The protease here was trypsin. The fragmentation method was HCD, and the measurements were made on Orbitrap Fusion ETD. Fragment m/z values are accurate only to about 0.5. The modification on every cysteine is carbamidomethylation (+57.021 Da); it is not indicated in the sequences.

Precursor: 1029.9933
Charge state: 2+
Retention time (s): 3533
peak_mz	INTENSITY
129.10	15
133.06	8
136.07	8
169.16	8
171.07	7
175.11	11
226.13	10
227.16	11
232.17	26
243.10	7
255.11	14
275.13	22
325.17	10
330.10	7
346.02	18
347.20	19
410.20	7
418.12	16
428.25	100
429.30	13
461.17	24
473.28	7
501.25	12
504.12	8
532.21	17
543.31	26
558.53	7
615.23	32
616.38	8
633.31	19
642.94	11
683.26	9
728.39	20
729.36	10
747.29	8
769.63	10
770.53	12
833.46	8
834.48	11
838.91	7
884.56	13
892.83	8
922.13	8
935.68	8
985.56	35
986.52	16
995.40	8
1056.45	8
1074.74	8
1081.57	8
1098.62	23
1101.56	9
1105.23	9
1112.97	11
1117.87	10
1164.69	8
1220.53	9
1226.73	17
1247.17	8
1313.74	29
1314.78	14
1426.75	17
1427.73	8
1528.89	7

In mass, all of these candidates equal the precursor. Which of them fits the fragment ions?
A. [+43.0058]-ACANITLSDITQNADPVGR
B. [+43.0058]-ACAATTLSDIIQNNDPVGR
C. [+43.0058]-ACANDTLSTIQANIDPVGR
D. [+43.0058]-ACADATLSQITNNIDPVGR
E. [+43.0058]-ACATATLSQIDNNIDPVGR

D, peptide [+43.0058]-ACADATLSQITNNIDPVGR. How many b and y ions match? 8 for A, 7 for B, 8 for C, 19 for D and 10 for E.

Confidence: good, 85%
Ion assignments:
y_1: 175.11
y_2: 232.17
b_2: 275.13
b_3: 346.02
y_4-H2O: 410.20
y_4: 428.25
y_4 M+1: 429.30
b_4: 461.17
a_5: 504.12
b_5: 532.21
y_5: 543.31
b_6-H2O: 615.23
b_6-H2O M+1: 616.38
b_6: 633.31
b_7-H2O: 728.39
b_7-H2O M+1: 729.36
y_7: 770.53
b_8: 833.46
y_8: 884.56
y_9: 985.56
y_9 M+1: 986.52
b_10-H2O: 1056.45
y_10-NH3: 1081.57
y_10: 1098.62
y_11: 1226.73
y_12: 1313.74
y_12 M+1: 1314.78
y_13: 1426.75
y_13 M+1: 1427.73